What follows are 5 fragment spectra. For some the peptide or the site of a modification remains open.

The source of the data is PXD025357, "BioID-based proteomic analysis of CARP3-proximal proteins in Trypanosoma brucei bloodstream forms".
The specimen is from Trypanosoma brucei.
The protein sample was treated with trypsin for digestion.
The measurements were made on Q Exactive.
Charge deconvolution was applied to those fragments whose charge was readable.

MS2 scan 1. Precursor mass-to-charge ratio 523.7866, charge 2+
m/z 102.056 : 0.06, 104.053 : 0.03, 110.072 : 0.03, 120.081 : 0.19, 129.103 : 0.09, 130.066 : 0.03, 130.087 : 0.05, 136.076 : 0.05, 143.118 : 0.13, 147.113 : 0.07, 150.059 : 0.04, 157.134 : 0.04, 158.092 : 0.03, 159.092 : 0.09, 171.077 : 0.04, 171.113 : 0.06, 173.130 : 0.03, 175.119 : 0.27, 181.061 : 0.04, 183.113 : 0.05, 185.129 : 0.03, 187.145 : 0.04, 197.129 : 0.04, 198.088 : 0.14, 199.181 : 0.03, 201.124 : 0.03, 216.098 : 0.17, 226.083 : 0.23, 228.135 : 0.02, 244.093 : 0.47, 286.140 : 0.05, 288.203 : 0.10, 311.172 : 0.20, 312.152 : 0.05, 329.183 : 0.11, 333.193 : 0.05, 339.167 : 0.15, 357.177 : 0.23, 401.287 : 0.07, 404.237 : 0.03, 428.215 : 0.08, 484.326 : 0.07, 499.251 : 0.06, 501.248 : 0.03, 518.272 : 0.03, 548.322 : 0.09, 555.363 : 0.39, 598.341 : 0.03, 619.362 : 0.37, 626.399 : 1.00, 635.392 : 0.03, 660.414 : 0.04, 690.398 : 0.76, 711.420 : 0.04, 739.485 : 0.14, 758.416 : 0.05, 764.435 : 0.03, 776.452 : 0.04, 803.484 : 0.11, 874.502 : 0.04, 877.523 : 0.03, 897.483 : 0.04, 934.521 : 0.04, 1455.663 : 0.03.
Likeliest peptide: (fo)-NTLAAM(ox)LIR
Conf.: 80%
Not ruled out: NT(fo)LAAM(ox)LIR [10%]
Positional isomers that this scan does not fully resolve.
Protein's organism: Escherichia coli
Peak labels (best match):
m/z 102.056 : 0.06 <none>, 104.053 : 0.03 <M immonium>, 110.072 : 0.03 <none>, 120.081 : 0.19 <none>, 129.103 : 0.09 <none>, 130.066 : 0.03 <none>, 130.087 : 0.05 <none>, 136.076 : 0.05 <none>, 143.118 : 0.13 <none>, 147.113 : 0.07 <none>, 150.059 : 0.04 <none>, 157.134 : 0.04 <LA-28 internal>, 158.092 : 0.03 <y1-17>, 159.092 : 0.09 <none>, 171.077 : 0.04 <none>, 171.113 : 0.06 <none>, 173.130 : 0.03 <none>, 175.119 : 0.27 <y1>, 181.061 : 0.04 <none>, 183.113 : 0.05 <none>, 185.129 : 0.03 <LA internal>, 187.145 : 0.04 <none>, 197.129 : 0.04 <none>, 198.088 : 0.14 <none>, 199.181 : 0.03 <none>, 201.124 : 0.03 <none>, 216.098 : 0.17 <a2>, 226.083 : 0.23 <b2-18>, 228.135 : 0.02 <none>, 244.093 : 0.47 <b2>, 286.140 : 0.05 <none>, 288.203 : 0.10 <y2>, 311.172 : 0.20 <none>, 312.152 : 0.05 <none>, 329.183 : 0.11 <a3>, 333.193 : 0.05 <none>, 339.167 : 0.15 <b3-18>, 357.177 : 0.23 <b3>, 401.287 : 0.07 <y3>, 404.237 : 0.03 <none>, 428.215 : 0.08 <b4>, 484.326 : 0.07 <y4-64>, 499.251 : 0.06 <b5>, 501.248 : 0.03 <none>, 518.272 : 0.03 <none>, 548.322 : 0.09 <y4>, 555.363 : 0.39 <y5-64>, 598.341 : 0.03 <none>, 619.362 : 0.37 <y5>, 626.399 : 1.00 <y6-64>, 635.392 : 0.03 <none>, 660.414 : 0.04 <none>, 690.398 : 0.76 <y6>, 711.420 : 0.04 <none>, 739.485 : 0.14 <y7-64>, 758.416 : 0.05 <none>, 764.435 : 0.03 <none>, 776.452 : 0.04 <none>, 803.484 : 0.11 <y7>, 874.502 : 0.04 <none>, 877.523 : 0.03 <none>, 897.483 : 0.04 <none>, 934.521 : 0.04 <none>, 1455.663 : 0.03 <none>.

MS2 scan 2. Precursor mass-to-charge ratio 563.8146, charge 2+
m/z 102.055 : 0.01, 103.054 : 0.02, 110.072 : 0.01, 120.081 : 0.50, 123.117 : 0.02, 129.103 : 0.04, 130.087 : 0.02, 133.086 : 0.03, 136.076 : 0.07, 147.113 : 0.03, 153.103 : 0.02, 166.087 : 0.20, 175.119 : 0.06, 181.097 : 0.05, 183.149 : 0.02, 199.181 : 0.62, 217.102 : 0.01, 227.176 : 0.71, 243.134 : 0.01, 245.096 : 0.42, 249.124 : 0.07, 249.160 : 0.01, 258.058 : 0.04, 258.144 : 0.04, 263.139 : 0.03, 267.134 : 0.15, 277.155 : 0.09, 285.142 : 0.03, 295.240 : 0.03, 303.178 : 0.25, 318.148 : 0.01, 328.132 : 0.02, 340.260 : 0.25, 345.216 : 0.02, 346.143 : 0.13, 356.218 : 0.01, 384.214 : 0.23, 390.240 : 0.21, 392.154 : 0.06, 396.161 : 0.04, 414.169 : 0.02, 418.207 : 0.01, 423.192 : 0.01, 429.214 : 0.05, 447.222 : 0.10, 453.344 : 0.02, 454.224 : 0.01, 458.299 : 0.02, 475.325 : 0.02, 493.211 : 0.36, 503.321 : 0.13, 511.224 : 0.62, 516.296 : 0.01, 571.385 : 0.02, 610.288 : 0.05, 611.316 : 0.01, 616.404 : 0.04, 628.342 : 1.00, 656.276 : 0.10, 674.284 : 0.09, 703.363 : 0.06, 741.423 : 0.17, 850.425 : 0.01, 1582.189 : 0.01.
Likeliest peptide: LLILYPM(ox)TF
Conf.: 99%
Backbone bonds with an ion: 7 of 8
Protein's organism: Trypanosoma brucei
Peak labels:
m/z 102.055 : 0.01 <none>, 103.054 : 0.02 <none>, 110.072 : 0.01 <none>, 120.081 : 0.50 <F immonium>, 123.117 : 0.02 <none>, 129.103 : 0.04 <none>, 130.087 : 0.02 <none>, 133.086 : 0.03 <none>, 136.076 : 0.07 <Y immonium>, 147.113 : 0.03 <none>, 153.103 : 0.02 <none>, 166.087 : 0.20 <y1>, 175.119 : 0.06 <none>, 181.097 : 0.05 <none>, 183.149 : 0.02 <none>, 199.181 : 0.62 <a2>, 217.102 : 0.01 <PM(ox)-28 internal>, 227.176 : 0.71 <b2>, 243.134 : 0.01 <none>, 245.096 : 0.42 <PM(ox) internal>, 249.124 : 0.07 <y2-18>, 249.160 : 0.01 <LY-28 internal>, 258.058 : 0.04 <none>, 258.144 : 0.04 <none>, 263.139 : 0.03 <none>, 267.134 : 0.15 <y2>, 277.155 : 0.09 <LY internal>, 285.142 : 0.03 <none>, 295.240 : 0.03 <none>, 303.178 : 0.25 <none>, 318.148 : 0.01 <none>, 328.132 : 0.02 <PM(ox)T-18 internal>, 340.260 : 0.25 <b3>, 345.216 : 0.02 <none>, 346.143 : 0.13 <PM(ox)T internal>, 356.218 : 0.01 <none>, 384.214 : 0.23 <none>, 390.240 : 0.21 <ILY internal>, 392.154 : 0.06 <none>, 396.161 : 0.04 <y3-18>, 414.169 : 0.02 <y3>, 418.207 : 0.01 <none>, 423.192 : 0.01 <none>, 429.214 : 0.05 <none>, 447.222 : 0.10 <y4-64>, 453.344 : 0.02 <b4>, 454.224 : 0.01 <none>, 458.299 : 0.02 <none>, 475.325 : 0.02 <none>, 493.211 : 0.36 <y4-18>, 503.321 : 0.13 <LILY internal>, 511.224 : 0.62 <y4>, 516.296 : 0.01 <none>, 571.385 : 0.02 <none>, 610.288 : 0.05 <y5-64>, 611.316 : 0.01 <none>, 616.404 : 0.04 <b5>, 628.342 : 1.00 <none>, 656.276 : 0.10 <y5-18>, 674.284 : 0.09 <y5>, 703.363 : 0.06 <none>, 741.423 : 0.17 <none>, 850.425 : 0.01 <none>, 1582.189 : 0.01 <none>.

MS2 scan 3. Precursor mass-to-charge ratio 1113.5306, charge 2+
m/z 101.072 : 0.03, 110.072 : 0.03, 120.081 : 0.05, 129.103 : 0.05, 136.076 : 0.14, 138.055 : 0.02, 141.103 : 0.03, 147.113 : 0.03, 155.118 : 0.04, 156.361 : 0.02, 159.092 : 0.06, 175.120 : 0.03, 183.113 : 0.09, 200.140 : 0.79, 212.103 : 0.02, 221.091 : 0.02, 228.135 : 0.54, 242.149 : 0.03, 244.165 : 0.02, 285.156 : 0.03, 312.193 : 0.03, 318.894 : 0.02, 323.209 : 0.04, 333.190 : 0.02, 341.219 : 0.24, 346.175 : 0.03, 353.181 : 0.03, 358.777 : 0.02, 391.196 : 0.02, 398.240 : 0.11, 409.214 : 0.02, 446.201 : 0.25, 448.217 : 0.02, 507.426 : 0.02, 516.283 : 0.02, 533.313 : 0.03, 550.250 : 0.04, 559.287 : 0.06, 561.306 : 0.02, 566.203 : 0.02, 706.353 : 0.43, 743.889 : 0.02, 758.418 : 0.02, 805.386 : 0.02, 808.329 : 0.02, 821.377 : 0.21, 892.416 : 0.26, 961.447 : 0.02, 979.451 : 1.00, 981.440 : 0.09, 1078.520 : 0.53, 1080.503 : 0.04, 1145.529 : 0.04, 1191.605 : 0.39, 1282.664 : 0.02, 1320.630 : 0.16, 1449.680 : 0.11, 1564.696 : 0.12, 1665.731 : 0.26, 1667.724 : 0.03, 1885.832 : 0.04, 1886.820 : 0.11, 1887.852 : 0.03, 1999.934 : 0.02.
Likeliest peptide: NILGYTDEELVSADFISD(-h2o)SR
Conf.: 55%
Not ruled out: NILGYTDEELVSADFIS(-h2o)DSR [15%]; NILGYTDEELVSADFISDS(-h2o)R [15%]
Positional isomers that this scan does not fully resolve.
Protein's organism: Trypanosoma brucei
Peak labels (best match):
m/z 101.072 : 0.03 <none>, 110.072 : 0.03 <none>, 120.081 : 0.05 <F immonium>, 129.103 : 0.05 <none>, 136.076 : 0.14 <Y immonium>, 138.055 : 0.02 <none>, 141.103 : 0.03 <none>, 147.113 : 0.03 <none>, 155.118 : 0.04 <none>, 156.361 : 0.02 <none>, 159.092 : 0.06 <none>, 175.120 : 0.03 <y1>, 183.113 : 0.09 <none>, 200.140 : 0.79 <a2>, 212.103 : 0.02 <none>, 221.091 : 0.02 <GY internal>, 228.135 : 0.54 <b2>, 242.149 : 0.03 <none>, 244.165 : 0.02 <none>, 285.156 : 0.03 <none>, 312.193 : 0.03 <none>, 318.894 : 0.02 <none>, 323.209 : 0.04 <b3-18>, 333.190 : 0.02 <none>, 341.219 : 0.24 <b3>, 346.175 : 0.03 <none>, 353.181 : 0.03 <none>, 358.777 : 0.02 <none>, 391.196 : 0.02 <none>, 398.240 : 0.11 <b4>, 409.214 : 0.02 <none>, 446.201 : 0.25 <y4>, 448.217 : 0.02 <none>, 507.426 : 0.02 <none>, 516.283 : 0.02 <none>, 533.313 : 0.03 <none>, 550.250 : 0.04 <none>, 559.287 : 0.06 <y5>, 561.306 : 0.02 <b5>, 566.203 : 0.02 <none>, 706.353 : 0.43 <y6>, 743.889 : 0.02 <none>, 758.418 : 0.02 <none>, 805.386 : 0.02 <none>, 808.329 : 0.02 <none>, 821.377 : 0.21 <y7>, 892.416 : 0.26 <y8>, 961.447 : 0.02 <y9-18>, 979.451 : 1.00 <y9>, 981.440 : 0.09 <none>, 1078.520 : 0.53 <y10>, 1080.503 : 0.04 <none>, 1145.529 : 0.04 <none>, 1191.605 : 0.39 <y11>, 1282.664 : 0.02 <none>, 1320.630 : 0.16 <y12>, 1449.680 : 0.11 <y13>, 1564.696 : 0.12 <y14>, 1665.731 : 0.26 <y15>, 1667.724 : 0.03 <none>, 1885.832 : 0.04 <y17>, 1886.820 : 0.11 <none>, 1887.852 : 0.03 <none>, 1999.934 : 0.02 <none>.

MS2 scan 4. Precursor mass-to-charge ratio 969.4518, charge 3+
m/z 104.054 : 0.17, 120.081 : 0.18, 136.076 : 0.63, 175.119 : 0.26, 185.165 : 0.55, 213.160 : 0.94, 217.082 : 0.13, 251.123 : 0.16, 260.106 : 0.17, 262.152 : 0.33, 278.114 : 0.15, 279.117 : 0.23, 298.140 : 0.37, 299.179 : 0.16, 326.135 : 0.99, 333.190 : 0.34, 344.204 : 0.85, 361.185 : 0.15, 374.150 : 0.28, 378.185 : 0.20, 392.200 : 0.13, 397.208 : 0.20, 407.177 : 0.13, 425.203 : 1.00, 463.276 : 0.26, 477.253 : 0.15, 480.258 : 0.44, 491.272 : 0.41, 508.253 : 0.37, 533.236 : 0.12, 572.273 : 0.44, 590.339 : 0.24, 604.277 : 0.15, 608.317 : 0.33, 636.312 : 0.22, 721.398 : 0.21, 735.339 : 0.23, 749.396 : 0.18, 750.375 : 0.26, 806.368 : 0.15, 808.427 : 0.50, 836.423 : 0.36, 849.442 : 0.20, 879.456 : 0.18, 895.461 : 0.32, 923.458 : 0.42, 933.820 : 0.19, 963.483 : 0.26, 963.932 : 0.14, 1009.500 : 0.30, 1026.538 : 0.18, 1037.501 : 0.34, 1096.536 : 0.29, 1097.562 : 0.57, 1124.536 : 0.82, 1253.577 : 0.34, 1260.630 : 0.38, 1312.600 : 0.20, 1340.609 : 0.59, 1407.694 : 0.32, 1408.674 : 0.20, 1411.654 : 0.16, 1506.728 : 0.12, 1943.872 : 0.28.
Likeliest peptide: VLMFVC(cam)VNPASYNASESNSS(fo)LQFASR
Conf.: 40%
Not ruled out: VLMFVC(cam)VNPASYNASESNS(fo)SLQFASR [35%]
Positional isomers that this scan does not fully resolve.
Peak labels (best match):
m/z 104.054 : 0.17 <M immonium>, 120.081 : 0.18 <F immonium>, 136.076 : 0.63 <Y immonium>, 175.119 : 0.26 <y1>, 185.165 : 0.55 <a2>, 213.160 : 0.94 <b2>, 217.082 : 0.13 <SE internal>, 251.123 : 0.16 <MF-28 internal>, 260.106 : 0.17 <VC(cam) internal>, 262.152 : 0.33 <y2>, 278.114 : 0.15 <YN internal>, 279.117 : 0.23 <MF internal>, 298.140 : 0.37 <none>, 299.179 : 0.16 <none>, 326.135 : 0.99 <none>, 333.190 : 0.34 <y3>, 344.204 : 0.85 <b3>, 361.185 : 0.15 <none>, 374.150 : 0.28 <C(cam)VN internal>, 378.185 : 0.20 <MFV internal>, 392.200 : 0.13 <LMF internal>, 397.208 : 0.20 <none>, 407.177 : 0.13 <FVC(cam) internal>, 425.203 : 1.00 <none>, 463.276 : 0.26 <a4>, 477.253 : 0.15 <none>, 480.258 : 0.44 <y4>, 491.272 : 0.41 <b4>, 508.253 : 0.37 <none>, 533.236 : 0.12 <PASYN internal>, 572.273 : 0.44 <none>, 590.339 : 0.24 <b5>, 604.277 : 0.15 <PASYNA internal>, 608.317 : 0.33 <y5>, 636.312 : 0.22 <none>, 721.398 : 0.21 <y6>, 735.339 : 0.23 <none>, 749.396 : 0.18 <none>, 750.375 : 0.26 <b6>, 806.368 : 0.15 <none>, 808.427 : 0.50 <none>, 836.423 : 0.36 <y7>, 849.442 : 0.20 <b7>, 879.456 : 0.18 <none>, 895.461 : 0.32 <none>, 923.458 : 0.42 <y8>, 933.820 : 0.19 <none>, 963.483 : 0.26 <b8>, 963.932 : 0.14 <y18-17^2>, 1009.500 : 0.30 <none>, 1026.538 : 0.18 <none>, 1037.501 : 0.34 <y9>, 1096.536 : 0.29 <none>, 1097.562 : 0.57 <none>, 1124.536 : 0.82 <y10>, 1253.577 : 0.34 <y11>, 1260.630 : 0.38 <none>, 1312.600 : 0.20 <none>, 1340.609 : 0.59 <y12>, 1407.694 : 0.32 <none>, 1408.674 : 0.20 <none>, 1411.654 : 0.16 <y13>, 1506.728 : 0.12 <none>, 1943.872 : 0.28 <y18>.

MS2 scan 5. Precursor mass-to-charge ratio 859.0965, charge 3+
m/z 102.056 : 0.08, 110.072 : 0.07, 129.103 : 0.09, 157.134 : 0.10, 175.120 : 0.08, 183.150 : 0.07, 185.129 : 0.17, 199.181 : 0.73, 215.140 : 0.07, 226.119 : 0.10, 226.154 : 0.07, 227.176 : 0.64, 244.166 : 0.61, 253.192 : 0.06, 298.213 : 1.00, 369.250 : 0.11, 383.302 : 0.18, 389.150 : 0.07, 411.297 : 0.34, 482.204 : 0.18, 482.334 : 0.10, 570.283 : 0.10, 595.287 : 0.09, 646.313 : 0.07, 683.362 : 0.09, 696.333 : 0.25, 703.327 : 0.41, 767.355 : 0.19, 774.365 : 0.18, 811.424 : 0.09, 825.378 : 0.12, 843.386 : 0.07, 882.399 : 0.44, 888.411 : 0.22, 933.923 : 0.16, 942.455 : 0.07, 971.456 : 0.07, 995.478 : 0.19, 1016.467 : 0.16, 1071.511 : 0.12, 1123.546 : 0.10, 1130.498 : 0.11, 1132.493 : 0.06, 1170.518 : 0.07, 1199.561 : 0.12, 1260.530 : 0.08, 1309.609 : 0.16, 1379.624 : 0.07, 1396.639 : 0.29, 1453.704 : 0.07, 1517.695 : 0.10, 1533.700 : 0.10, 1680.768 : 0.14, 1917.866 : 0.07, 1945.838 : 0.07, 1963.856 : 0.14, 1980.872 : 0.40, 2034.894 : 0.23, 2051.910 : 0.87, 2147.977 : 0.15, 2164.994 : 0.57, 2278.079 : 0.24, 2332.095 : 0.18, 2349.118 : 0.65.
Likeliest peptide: LIALLANGEFHSGEQLGETLGM(diox)SR
Conf.: 85%
Backbone bonds with an ion: 18 of 23
Protein's organism: Escherichia coli
Peak labels:
m/z 102.056 : 0.08 <E immonium>, 110.072 : 0.07 <H immonium>, 129.103 : 0.09 <none>, 157.134 : 0.10 <IA-28 internal>, 175.120 : 0.08 <y1>, 183.150 : 0.07 <none>, 185.129 : 0.17 <IA internal>, 199.181 : 0.73 <a2>, 215.140 : 0.07 <TL internal>, 226.119 : 0.10 <none>, 226.154 : 0.07 <none>, 227.176 : 0.64 <b2>, 244.166 : 0.61 <none>, 253.192 : 0.06 <none>, 298.213 : 1.00 <b3>, 369.250 : 0.11 <ALLA internal>, 383.302 : 0.18 <a4>, 389.150 : 0.07 <none>, 411.297 : 0.34 <b4>, 482.204 : 0.18 <y4>, 482.334 : 0.10 <none>, 570.283 : 0.10 <none>, 595.287 : 0.09 <y5>, 646.313 : 0.07 <none>, 683.362 : 0.09 <none>, 696.333 : 0.25 <y6>, 703.327 : 0.41 <none>, 767.355 : 0.19 <y14^2>, 774.365 : 0.18 <none>, 811.424 : 0.09 <none>, 825.378 : 0.12 <y7>, 843.386 : 0.07 <none>, 882.399 : 0.44 <y8>, 888.411 : 0.22 <none>, 933.923 : 0.16 <y17^2>, 942.455 : 0.07 <none>, 971.456 : 0.07 <none>, 995.478 : 0.19 <y9>, 1016.467 : 0.16 <none>, 1071.511 : 0.12 <none>, 1123.546 : 0.10 <y10>, 1130.498 : 0.11 <none>, 1132.493 : 0.06 <none>, 1170.518 : 0.07 <none>, 1199.561 : 0.12 <none>, 1260.530 : 0.08 <none>, 1309.609 : 0.16 <y12>, 1379.624 : 0.07 <y13-17>, 1396.639 : 0.29 <y13>, 1453.704 : 0.07 <none>, 1517.695 : 0.10 <none>, 1533.700 : 0.10 <y14>, 1680.768 : 0.14 <y15>, 1917.866 : 0.07 <none>, 1945.838 : 0.07 <none>, 1963.856 : 0.14 <y18-17>, 1980.872 : 0.40 <y18>, 2034.894 : 0.23 <y19-17>, 2051.910 : 0.87 <y19>, 2147.977 : 0.15 <y20-17>, 2164.994 : 0.57 <y20>, 2278.079 : 0.24 <y21>, 2332.095 : 0.18 <y22-17>, 2349.118 : 0.65 <y22>.